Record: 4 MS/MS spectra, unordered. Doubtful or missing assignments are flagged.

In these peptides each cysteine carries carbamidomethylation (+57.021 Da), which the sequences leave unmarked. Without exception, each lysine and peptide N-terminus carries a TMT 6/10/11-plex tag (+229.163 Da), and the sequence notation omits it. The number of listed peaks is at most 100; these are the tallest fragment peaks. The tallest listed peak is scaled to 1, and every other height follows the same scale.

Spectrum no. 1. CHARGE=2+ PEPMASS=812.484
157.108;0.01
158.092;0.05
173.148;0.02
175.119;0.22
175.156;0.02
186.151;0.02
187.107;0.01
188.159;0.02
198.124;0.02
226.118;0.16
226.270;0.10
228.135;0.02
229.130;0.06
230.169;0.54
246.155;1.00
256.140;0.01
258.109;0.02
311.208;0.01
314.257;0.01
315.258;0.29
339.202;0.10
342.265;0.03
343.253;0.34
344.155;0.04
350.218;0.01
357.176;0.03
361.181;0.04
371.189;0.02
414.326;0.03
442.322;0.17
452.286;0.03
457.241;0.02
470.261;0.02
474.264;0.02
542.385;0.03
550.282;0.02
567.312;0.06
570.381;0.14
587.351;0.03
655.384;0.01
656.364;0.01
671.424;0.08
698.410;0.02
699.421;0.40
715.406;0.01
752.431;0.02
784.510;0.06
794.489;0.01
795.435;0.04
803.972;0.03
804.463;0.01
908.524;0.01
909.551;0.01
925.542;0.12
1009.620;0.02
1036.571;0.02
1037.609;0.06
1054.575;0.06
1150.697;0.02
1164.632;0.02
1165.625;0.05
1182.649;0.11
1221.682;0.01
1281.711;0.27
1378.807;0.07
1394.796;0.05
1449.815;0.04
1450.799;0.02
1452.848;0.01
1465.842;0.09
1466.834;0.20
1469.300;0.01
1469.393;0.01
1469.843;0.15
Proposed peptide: IVQELPQLLDAR (prob. 99%)
PTMs: only the fixed ones
Protein match: Neutral cholesterol ester hydrolase 1 (NCEH1, Q6PIU2)
Order not fixed by the main ion series: L5-P6
Ion assignments: {"y(1)": 175.119, "y(2)": 246.155, "y(3)": 361.181, "y(4)": 474.264, "y(5)": 587.351, "y(6)": 715.406, "y(8)": 925.542, "y(9)": 1054.575, "y(10)": 1182.649, "y(11)": 1281.711, "b(1)": 343.253, "b(2)": 442.322, "b(3)": 570.381, "b(4)": 699.421, "b(6)": 909.551, "b(7)": 1037.609, "b(8)": 1150.697, "b(10)": 1378.807, "y(1)-18": 157.108, "y(1)-17": 158.092, "y(2)-17": 229.130, "y(3)-17": 344.155, "y(4)-17": 457.241, "y(7)-17": 795.435, "y(8)-17": 908.524, "y(9)-18": 1036.571, "y(10)-18": 1164.632, "y(10)-17": 1165.625, "b(5)-18": 794.489, "a(1)": 315.258, "a(2)": 414.326, "a(3)": 542.385, "a(4)": 671.424, "a(7)": 1009.620, "precursor-17^2+": 803.972, "internal-PQ-28": 198.124, "internal-PQ": 226.118, "internal-VQ": 228.135, "internal-QE": 258.109, "internal-LPQ": 339.202, "internal-VQE": 357.176, "internal-QEL": 371.189, "internal-LPQL": 452.286, "internal-VQEL": 470.261, "internal-PQLLD": 567.312, "cleaved tag": 230.169}

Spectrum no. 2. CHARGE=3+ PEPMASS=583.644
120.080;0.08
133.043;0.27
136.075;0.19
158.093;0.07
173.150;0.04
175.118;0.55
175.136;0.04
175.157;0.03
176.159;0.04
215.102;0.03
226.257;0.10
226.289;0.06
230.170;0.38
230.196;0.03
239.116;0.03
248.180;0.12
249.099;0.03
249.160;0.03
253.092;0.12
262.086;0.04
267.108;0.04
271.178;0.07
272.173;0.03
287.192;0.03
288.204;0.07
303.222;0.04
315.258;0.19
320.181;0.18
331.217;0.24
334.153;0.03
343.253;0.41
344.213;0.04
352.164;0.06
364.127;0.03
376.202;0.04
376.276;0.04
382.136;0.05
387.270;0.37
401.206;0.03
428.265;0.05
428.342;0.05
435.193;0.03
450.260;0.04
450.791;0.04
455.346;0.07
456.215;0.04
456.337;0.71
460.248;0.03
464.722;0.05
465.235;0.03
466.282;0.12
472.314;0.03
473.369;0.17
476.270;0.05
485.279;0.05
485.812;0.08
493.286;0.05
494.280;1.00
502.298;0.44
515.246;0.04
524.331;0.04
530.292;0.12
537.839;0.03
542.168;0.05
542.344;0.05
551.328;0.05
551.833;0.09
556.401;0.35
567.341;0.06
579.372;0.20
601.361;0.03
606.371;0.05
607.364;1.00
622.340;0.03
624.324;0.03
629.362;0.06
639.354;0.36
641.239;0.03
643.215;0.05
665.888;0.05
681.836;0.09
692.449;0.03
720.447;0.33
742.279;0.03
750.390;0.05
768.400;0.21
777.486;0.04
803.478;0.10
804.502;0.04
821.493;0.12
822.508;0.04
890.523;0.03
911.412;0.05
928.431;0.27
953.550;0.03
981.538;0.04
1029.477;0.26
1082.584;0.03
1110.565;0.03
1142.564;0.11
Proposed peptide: TYILTCEHDVLR (prob. 99%)
PTMs: only the fixed ones
Protein match: Neutral cholesterol ester hydrolase 1 (NCEH1, Q6PIU2)
Order not fixed by the main ion series: none
Ion assignments: {"y(1)": 175.118, "y(2)": 288.204, "y(3)": 387.270, "y(4)": 502.298, "y(5)": 639.354, "y(5)^2+": 320.181, "y(6)": 768.400, "y(7)": 928.431, "y(7)^2+": 464.722, "y(8)": 1029.477, "y(8)^2+": 515.246, "y(9)": 1142.564, "b(1)": 331.217, "b(2)": 494.280, "b(3)": 607.364, "b(4)": 720.447, "b(5)": 821.493, "b(6)": 981.538, "b(7)": 1110.565, "b(8)^2+": 624.324, "b(9)^2+": 681.836, "y(1)-17": 158.093, "y(2)-17": 271.178, "y(4)-17": 485.279, "y(5)-17": 622.340, "y(6)-18": 750.390, "y(7)-17": 911.412, "b(2)-18": 476.270, "b(5)-18": 803.478, "a(1)": 303.222, "a(2)": 466.282, "a(3)": 579.372, "a(4)": 692.449, "internal-DV": 215.102, "internal-EH-18": 249.099, "internal-HD": 253.092, "internal-TC": 262.086, "internal-EH": 267.108, "internal-HDV": 352.164, "internal-EHD-18": 364.127, "internal-EHD": 382.136, "internal-CEHD": 542.168, "immonium C(cam)": 133.043, "immonium Y": 136.075, "cleaved tag": 230.170}

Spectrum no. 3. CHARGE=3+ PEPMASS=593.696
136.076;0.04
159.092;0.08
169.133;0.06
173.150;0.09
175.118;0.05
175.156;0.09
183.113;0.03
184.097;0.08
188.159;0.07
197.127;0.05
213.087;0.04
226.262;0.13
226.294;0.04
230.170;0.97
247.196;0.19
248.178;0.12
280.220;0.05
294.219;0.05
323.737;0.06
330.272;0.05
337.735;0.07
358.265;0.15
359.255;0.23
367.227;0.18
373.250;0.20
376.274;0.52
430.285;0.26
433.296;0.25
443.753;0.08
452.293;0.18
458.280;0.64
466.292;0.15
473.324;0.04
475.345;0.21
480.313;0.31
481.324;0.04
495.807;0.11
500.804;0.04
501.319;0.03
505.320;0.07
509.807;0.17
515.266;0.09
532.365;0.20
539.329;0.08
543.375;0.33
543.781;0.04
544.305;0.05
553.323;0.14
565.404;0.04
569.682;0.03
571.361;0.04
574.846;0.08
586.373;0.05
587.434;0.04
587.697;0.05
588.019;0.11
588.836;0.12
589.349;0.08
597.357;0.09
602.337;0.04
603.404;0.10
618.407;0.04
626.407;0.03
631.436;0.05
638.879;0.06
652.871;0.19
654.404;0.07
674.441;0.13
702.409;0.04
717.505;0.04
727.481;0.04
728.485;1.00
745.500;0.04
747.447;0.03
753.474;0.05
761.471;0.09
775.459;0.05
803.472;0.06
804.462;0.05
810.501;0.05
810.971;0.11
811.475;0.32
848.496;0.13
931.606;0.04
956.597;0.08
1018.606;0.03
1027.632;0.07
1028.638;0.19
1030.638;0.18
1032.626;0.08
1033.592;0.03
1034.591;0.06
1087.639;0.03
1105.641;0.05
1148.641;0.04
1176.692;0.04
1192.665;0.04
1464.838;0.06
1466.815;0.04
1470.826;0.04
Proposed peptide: KSAWSSAQVK (prob. 99%)
PTMs: only the fixed ones
Protein match: Neutral cholesterol ester hydrolase 1 (NCEH1, Q6PIU2)
Order not fixed by the main ion series: none
Ion assignments: {"y(1)": 376.274, "y(2)": 475.345, "y(3)": 603.404, "y(4)": 674.441, "y(5)": 761.471, "y(6)": 848.496, "y(7)": 1034.591, "y(9)": 1192.665, "b(1)": 587.434, "b(1)^2+": 294.219, "b(2)^2+": 337.735, "b(3)": 745.500, "b(3)^2+": 373.250, "b(4)^2+": 466.292, "b(5)": 1018.606, "b(5)^2+": 509.807, "b(6)": 1105.641, "b(6)^2+": 553.323, "b(7)": 1176.692, "b(7)^2+": 588.836, "b(8)^2+": 652.871, "b(9)^2+": 702.409, "y(1)-18": 358.265, "y(1)-17": 359.255, "y(3)-17": 586.373, "y(8)-18^2+": 544.305, "b(3)-18": 727.481, "b(5)-18^2+": 500.804, "b(6)-18": 1087.639, "a(3)": 717.505, "precursor-18^3+": 587.697, "precursor-17^3+": 588.019, "immonium W": 159.092, "cleaved tag": 230.170}

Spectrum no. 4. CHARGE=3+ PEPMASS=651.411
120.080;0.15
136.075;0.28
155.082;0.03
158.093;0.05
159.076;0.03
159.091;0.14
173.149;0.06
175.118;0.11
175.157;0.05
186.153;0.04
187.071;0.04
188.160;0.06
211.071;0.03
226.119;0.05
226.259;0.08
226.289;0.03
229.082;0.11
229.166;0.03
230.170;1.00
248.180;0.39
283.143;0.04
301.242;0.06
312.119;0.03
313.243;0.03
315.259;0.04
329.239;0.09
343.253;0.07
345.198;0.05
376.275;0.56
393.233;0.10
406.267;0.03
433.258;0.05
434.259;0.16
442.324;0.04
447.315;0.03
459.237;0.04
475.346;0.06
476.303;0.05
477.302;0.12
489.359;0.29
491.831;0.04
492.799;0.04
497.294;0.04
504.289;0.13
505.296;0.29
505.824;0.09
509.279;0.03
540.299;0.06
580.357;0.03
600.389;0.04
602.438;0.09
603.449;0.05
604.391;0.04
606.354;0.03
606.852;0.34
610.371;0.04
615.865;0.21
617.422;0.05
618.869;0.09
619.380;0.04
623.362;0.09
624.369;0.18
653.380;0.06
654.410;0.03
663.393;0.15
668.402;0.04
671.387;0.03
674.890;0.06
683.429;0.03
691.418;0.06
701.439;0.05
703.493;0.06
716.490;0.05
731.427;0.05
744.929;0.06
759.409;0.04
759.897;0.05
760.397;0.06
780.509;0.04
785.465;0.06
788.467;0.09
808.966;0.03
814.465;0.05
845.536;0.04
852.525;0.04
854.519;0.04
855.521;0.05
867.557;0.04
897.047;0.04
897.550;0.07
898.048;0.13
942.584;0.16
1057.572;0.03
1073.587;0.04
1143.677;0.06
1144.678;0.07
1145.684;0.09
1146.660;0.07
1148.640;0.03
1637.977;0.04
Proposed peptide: YFLKPEVLQK (prob. 80%) / YFLKPEVQLK (prob. 15%)
Ion assignments (top candidate): {"y(1)": 376.275, "y(3)": 617.422, "y(4)": 716.490, "y(5)": 845.536, "y(6)": 942.584, "y(9)^2+": 780.509, "b(1)": 393.233, "b(2)": 540.299, "b(3)": 653.380, "b(4)^2+": 505.824, "b(6)^2+": 618.869, "b(7)^2+": 668.402, "y(3)-17": 600.389, "b(6)-17^2+": 610.371, "internal-KPEV": 683.429, "immonium F": 120.080, "immonium Y": 136.075, "cleaved tag": 230.170}

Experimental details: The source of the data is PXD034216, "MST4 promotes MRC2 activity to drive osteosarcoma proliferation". Species sampled: Homo sapiens. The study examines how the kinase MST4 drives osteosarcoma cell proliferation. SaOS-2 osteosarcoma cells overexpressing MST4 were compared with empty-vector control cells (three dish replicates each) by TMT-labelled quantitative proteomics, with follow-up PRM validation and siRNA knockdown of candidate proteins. Experimental condition: strain: SaOS-2; material: osteosarcoma cells; tmt mix: MST4 overexpression and empty vector control, three replicates each. Proteins were cut into peptides with trypsin. Tandem mass spectra were obtained on Orbitrap Fusion by means of HCD fragmentation.